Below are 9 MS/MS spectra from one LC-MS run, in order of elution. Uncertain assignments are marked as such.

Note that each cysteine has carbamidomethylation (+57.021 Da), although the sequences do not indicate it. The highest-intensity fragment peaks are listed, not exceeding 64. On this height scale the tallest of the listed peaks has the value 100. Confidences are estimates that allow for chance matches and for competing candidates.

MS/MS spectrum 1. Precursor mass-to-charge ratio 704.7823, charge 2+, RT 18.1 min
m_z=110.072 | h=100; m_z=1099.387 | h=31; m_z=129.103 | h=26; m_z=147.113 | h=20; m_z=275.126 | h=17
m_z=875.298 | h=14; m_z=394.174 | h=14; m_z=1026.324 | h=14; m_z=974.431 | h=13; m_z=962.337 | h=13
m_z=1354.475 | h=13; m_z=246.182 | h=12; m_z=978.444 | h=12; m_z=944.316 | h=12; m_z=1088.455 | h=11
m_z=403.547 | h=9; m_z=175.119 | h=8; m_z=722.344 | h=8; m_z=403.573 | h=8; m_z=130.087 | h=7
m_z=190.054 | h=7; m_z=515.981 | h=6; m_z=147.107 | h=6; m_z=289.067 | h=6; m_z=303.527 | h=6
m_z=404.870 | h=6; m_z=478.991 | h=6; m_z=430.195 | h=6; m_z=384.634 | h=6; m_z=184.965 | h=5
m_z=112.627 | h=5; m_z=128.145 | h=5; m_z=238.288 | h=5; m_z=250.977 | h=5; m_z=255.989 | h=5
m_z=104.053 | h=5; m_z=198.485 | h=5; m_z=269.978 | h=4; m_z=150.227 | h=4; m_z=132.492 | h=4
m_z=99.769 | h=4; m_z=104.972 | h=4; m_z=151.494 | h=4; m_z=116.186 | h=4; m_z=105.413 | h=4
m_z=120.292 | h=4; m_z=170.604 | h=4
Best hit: unidentified

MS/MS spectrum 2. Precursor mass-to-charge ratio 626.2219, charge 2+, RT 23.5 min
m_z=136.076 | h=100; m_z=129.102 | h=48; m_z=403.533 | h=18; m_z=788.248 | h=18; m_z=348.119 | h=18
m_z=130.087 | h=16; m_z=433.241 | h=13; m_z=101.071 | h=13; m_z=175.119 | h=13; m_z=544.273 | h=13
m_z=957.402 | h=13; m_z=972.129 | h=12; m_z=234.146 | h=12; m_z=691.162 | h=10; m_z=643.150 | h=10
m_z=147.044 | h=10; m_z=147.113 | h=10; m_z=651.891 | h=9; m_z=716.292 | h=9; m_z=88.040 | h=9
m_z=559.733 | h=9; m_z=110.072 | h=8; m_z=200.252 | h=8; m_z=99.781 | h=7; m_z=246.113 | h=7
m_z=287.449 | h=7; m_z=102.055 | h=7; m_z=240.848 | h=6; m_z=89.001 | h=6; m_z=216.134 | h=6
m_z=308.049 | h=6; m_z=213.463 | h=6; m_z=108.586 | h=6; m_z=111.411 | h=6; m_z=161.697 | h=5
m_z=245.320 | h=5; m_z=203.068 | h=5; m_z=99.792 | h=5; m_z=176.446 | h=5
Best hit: unknown

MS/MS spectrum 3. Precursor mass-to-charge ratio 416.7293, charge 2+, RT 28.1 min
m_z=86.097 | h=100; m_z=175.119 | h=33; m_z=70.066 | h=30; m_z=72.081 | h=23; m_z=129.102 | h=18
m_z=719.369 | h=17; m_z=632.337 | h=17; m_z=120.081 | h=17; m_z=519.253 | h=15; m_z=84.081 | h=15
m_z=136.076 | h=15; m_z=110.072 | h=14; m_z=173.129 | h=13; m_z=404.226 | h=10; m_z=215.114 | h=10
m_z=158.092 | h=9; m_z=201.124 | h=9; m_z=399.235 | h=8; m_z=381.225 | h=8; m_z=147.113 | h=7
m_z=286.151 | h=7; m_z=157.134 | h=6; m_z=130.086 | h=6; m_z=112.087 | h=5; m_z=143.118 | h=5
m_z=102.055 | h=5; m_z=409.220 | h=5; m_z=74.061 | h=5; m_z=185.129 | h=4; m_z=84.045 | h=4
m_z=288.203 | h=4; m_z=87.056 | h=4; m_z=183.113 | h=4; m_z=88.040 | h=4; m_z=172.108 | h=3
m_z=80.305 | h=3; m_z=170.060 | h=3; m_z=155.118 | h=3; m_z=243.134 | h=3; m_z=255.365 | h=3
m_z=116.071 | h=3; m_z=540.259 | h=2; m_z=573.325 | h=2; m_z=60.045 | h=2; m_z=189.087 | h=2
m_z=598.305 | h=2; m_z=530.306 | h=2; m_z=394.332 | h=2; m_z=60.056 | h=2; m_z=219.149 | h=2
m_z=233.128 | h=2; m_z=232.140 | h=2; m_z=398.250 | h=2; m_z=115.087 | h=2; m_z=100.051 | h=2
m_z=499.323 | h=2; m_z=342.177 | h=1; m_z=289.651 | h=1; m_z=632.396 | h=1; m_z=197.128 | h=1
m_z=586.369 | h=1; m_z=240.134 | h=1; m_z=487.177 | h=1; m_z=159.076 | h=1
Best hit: LSLDQTR, probability 85%
Modifications: none; Calculated mass: 831.4450 Da; Error: -1.2 ppm; Backbone bonds with an ion: 5 of 6
Fragment assignments: 175.12 y1 +R | 404.23 y3 +QT | 519.25 y4 +D | 632.34 y5 +L | 719.37 y6 +S | 201.12 b2 +LS | 158.09 y1-NH3 | 183.11 b2-H2O | 173.13 a2 | 60.05 imm. S | 74.06 imm. T | 84.05 imm. Q-NH3 | 86.10 imm. L/I | 88.04 imm. D | 112.09 imm. R-NH3

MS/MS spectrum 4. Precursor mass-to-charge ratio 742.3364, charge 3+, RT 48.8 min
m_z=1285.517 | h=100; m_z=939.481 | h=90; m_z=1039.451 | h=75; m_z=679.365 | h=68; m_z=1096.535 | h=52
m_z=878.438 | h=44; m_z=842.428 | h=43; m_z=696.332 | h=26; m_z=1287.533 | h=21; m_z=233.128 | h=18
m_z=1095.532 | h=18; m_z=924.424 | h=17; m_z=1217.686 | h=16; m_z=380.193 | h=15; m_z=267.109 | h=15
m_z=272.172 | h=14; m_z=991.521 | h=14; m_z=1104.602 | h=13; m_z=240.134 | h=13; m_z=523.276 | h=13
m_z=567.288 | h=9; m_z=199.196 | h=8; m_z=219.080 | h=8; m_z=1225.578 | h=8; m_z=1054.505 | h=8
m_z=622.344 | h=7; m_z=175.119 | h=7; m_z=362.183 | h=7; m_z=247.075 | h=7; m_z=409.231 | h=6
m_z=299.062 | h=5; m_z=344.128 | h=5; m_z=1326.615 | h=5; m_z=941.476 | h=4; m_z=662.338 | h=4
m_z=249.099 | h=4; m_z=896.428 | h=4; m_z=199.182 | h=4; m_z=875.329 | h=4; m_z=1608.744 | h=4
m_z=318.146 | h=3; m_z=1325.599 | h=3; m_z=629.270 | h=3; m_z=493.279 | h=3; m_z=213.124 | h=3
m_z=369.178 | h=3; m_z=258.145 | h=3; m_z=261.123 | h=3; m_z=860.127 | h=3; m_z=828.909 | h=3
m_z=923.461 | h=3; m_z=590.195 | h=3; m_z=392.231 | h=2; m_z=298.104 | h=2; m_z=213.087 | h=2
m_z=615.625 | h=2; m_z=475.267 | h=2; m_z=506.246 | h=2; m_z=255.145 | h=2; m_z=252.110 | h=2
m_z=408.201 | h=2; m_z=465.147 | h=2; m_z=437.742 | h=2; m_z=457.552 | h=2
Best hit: not identified
A peptide near this m/z would explain some peaks: EHLLLPSEINYR [z=2] - 175.12 y1 | 267.11 b2 | 380.19 b3 | 493.28 b4 | 878.44 y7 | 991.52 y8 | 1104.60 y9 | 1217.69 y10

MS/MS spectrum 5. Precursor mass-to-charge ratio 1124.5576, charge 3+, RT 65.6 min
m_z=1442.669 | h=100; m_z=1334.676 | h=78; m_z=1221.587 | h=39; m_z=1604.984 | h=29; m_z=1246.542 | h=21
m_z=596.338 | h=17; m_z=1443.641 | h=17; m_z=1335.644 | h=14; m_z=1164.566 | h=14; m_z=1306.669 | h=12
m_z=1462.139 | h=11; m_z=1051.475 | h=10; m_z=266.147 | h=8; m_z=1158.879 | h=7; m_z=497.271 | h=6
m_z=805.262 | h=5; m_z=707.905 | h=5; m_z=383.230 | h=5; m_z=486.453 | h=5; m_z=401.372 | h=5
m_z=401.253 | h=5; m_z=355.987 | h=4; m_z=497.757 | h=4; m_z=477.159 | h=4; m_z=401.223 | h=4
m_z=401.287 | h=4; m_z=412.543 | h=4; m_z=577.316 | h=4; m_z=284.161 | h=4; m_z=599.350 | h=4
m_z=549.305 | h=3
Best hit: LLSQEHDNNLGIPSVVNVPVSCCVYSLETK, probability 60%
Fragment assignments: 577.32 y5 | 1246.54 y10 | 1442.67 y12 +PV | 1051.48 b9 | 1164.57 b10 +L | 1221.59 b11 +G | 1334.68 b12 +I | 1306.67 a12 | 284.16 PSV internal | 383.23 PSVV internal | 497.27 PSVVN internal | 596.34 PSVVNV internal

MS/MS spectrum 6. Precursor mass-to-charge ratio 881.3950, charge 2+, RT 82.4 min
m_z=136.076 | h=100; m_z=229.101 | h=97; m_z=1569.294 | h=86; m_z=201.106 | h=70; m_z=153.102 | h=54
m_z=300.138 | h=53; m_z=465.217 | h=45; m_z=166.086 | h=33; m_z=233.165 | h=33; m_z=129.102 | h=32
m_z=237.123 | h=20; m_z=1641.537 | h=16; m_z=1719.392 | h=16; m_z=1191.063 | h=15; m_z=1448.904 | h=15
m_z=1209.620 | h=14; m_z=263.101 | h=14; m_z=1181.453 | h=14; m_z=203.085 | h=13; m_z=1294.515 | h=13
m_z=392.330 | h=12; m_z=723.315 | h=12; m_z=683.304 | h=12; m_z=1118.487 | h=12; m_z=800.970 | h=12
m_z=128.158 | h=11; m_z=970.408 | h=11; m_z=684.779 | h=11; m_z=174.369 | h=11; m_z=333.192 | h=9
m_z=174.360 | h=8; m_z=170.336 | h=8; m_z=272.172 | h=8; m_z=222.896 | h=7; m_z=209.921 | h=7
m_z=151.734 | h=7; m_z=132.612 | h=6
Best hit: not identified

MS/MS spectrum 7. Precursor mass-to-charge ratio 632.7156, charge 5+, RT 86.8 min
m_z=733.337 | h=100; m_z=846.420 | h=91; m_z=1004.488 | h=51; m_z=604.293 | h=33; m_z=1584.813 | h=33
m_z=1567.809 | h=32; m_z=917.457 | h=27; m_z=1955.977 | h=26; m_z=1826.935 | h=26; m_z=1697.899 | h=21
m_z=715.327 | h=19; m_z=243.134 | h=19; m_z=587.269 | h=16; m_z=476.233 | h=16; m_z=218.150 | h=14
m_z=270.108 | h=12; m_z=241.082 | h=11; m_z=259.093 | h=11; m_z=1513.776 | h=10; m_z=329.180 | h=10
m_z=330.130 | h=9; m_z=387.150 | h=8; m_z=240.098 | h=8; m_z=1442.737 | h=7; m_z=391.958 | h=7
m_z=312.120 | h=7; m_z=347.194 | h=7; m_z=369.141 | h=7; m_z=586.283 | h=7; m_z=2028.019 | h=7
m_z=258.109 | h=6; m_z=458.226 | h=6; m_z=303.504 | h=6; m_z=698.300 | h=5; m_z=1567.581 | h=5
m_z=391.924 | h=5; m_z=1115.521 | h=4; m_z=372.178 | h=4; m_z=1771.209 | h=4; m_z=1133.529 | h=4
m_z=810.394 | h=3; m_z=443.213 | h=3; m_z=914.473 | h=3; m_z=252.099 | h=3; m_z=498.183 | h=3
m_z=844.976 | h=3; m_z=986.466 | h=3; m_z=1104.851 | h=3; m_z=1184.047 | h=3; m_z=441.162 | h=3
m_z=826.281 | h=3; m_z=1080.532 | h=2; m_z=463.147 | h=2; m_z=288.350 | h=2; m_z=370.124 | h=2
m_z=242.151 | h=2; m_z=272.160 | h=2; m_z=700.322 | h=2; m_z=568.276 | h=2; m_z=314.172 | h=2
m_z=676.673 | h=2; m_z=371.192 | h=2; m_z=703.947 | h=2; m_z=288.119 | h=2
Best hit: no confident match

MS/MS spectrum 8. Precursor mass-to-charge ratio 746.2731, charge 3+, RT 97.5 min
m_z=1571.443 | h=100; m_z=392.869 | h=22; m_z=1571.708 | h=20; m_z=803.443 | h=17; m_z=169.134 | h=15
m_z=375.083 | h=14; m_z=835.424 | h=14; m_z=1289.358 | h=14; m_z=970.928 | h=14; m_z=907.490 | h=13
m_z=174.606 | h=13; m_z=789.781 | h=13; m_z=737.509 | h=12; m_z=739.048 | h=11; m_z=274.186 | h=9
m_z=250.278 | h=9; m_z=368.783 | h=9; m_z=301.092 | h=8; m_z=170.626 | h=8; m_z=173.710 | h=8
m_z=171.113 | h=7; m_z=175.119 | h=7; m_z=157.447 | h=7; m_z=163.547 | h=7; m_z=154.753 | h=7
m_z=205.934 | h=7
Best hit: no peptide assigned

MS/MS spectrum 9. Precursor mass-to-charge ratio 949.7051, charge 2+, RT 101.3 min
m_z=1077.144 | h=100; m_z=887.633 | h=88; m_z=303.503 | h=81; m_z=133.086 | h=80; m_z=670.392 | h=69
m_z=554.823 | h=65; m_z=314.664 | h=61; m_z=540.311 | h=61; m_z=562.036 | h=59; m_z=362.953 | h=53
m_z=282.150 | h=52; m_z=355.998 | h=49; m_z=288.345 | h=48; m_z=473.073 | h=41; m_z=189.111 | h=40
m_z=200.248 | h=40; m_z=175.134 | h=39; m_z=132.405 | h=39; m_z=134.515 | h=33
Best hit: unassigned

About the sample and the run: The sample is from Schistosoma mansoni. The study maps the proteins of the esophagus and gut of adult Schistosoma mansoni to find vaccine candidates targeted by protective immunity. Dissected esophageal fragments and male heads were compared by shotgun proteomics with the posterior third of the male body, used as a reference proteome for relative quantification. Sample details: material: esophageal fragment; time: adult, 45 days after mouse infection. Protease used: trypsin.